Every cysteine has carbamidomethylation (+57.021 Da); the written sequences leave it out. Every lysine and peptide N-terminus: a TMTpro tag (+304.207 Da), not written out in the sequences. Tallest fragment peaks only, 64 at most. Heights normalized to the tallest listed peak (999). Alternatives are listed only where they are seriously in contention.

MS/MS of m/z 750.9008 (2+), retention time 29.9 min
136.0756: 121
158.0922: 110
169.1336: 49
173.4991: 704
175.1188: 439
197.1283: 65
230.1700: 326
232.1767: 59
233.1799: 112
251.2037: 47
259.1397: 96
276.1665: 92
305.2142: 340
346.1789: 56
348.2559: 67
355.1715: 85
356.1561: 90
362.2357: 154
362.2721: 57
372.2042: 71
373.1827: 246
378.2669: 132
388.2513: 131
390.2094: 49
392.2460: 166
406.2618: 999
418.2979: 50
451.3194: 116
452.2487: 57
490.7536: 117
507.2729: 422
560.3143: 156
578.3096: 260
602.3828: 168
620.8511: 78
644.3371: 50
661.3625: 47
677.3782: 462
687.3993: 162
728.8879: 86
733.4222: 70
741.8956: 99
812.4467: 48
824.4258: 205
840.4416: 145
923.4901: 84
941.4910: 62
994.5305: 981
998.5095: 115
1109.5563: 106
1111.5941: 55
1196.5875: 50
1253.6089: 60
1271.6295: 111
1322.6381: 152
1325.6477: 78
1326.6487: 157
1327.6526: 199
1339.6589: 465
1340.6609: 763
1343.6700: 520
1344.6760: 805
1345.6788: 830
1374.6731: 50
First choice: SDAVYTGLNTR - confident
Mods: only the fixed ones
Molecular formula: C58[13C]7H106N16[15N]2O22
Error: -2.3 ppm
Share of listed intensity explained: 37%
Source protein: High affinity immunoglobulin epsilon receptor subunit gamma (Fcer1g, P20411)
Observed mass: 1499.787 Da
Order not shown by the fragments: none
Fragment annotation:
Y immonium	136.0756
y1-NH3	158.0922
y1	175.1188
y2-NH3	259.1397
y2	276.1665
cleaved tag	305.2142
y3-NH3	373.1827
y3	390.2094
b1	392.2460
b2	507.2729
y5	560.3143
b3	578.3096
y6-NH3	644.3371
y6	661.3625
b4	677.3782
prec-H2O++	741.8956
a5	812.4467
y7	824.4258
b5	840.4416
y8	923.4901
b6	941.4910
y9	994.5305
b7	998.5095
y10	1109.5563
b8	1111.5941

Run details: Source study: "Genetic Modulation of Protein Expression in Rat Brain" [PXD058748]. This sample is of Rattus norvegicus origin. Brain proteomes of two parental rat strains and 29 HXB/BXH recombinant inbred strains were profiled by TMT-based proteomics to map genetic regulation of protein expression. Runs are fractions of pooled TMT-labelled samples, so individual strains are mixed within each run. Sample conditions: material: whole brain. Protein cleavage by trypsin. For these measurements the instrument was Orbitrap Fusion and fragmentation was done by HCD.